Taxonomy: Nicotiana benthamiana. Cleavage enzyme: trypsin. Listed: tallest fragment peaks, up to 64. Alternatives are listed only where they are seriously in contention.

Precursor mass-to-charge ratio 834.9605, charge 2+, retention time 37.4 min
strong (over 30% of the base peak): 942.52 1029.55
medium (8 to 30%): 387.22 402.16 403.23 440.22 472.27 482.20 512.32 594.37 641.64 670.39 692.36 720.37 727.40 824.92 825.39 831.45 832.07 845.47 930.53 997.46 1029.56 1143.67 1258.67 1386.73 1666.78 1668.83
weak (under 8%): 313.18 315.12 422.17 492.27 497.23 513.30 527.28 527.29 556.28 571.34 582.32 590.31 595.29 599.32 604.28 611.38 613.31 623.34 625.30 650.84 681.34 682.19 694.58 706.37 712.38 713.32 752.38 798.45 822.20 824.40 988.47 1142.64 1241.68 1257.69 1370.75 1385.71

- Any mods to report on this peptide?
  No reportable modification.

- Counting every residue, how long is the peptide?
  15 residues long.

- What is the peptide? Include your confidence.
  {"VIAQDLSPESLLVER": 0.95}

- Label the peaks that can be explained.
  942.52 y8, 1029.56 y9, 403.23 y3, 727.40 b7, 720.37 y13-NH3^2, 845.47 y7, 1386.73 y12 isotope, 527.28 b5, 623.34 b6-NH3, 1385.71 y12, 1257.69 y11, 1142.64 y10, 313.18 int(IAQ)

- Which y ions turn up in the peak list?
  y3, y7, y8, y9, y10, y11 and y12.

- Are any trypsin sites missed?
  None present.

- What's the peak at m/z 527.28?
  The peak at m/z 527.28 comes from b5, that is, the first 5 residues (VIAQD), charge 1+.

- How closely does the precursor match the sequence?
  With a calculated m/z of 834.9620, the error comes to -1.8 ppm.